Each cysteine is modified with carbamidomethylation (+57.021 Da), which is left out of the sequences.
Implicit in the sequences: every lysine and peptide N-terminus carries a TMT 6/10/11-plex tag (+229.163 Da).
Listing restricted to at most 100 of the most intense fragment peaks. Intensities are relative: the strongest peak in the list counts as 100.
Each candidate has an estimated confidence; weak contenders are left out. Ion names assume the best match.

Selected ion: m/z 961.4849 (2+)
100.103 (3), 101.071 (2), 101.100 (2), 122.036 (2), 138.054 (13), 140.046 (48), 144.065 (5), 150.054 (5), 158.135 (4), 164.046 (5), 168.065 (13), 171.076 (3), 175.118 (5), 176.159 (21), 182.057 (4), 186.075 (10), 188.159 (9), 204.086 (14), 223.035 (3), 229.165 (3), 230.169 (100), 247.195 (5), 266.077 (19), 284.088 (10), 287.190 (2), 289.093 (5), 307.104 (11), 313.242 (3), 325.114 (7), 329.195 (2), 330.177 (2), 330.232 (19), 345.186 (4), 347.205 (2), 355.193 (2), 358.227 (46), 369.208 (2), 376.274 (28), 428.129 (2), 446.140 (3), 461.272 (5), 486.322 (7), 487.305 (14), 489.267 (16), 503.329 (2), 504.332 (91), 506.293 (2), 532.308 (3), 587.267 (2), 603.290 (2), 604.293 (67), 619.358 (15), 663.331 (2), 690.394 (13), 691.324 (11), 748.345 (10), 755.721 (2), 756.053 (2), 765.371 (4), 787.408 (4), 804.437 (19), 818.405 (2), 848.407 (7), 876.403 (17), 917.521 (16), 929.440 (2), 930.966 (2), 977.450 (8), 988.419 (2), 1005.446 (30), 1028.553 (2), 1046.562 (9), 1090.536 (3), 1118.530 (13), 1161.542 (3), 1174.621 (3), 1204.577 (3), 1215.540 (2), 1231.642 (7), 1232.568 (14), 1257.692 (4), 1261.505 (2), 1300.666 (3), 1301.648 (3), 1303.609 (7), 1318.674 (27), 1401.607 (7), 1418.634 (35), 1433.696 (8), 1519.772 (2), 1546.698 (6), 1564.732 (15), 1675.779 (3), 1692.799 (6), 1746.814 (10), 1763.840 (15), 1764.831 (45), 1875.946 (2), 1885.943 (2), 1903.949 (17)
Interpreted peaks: y1 at 376.274; y2 at 504.332; y3 at 619.358; y4 at 690.394; y5 at 804.437; y6 at 917.521; y7 at 1046.562; y8 at 1174.621; y9 at 1231.642; y10 at 1318.674; y11 at 1433.696; y12 at 1564.732; b1 at 358.227; b2 at 489.267; b3 at 604.293; b4 at 691.324; b5 at 748.345; b6 at 876.403; b7 at 1005.446; b8 at 1118.530; b9 at 1232.568; b10 at 1303.609; b11 at 1418.634; b12 at 1546.698; y2-18 at 486.322; y2-17 at 487.305; y5-17 at 787.408; y7-18 at 1028.553; y10-18 at 1300.666; y10-17 at 1301.648; b3-17 at 587.267; b7-17 at 988.419; b9-17 at 1215.540; b11-17 at 1401.607; a1 at 330.232; a2 at 461.272; a4 at 663.331; a6 at 848.407; a7 at 977.450; a8 at 1090.536; a9 at 1204.577; imm Q at 101.071; intact tag at 230.169
Call: QMDSGQELNADQK
Confidence: secure
Modified residues: only the fixed ones; Molecular formula: C73[13C]8H134N20[15N]2O29S; Monoisotopic mass: 1920.9617 Da; Precursor error: -3.3 ppm; Backbone bonds with an ion: 12 of 12; Source protein: Caprin-1 dimerization domain-containing protein (NEMVEDRAFT_v1g245801, A7SK30); Species: Nematostella vectensis; Observed mass: 1920.955 Da

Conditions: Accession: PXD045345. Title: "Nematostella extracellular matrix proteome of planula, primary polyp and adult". Derived from Nematostella vectensis. Experimental condition: material: decellularized mesoglea (extracellular matrix). Proteolytic enzyme: trypsin. The mass spectrometer used for acquisition was Q Exactive.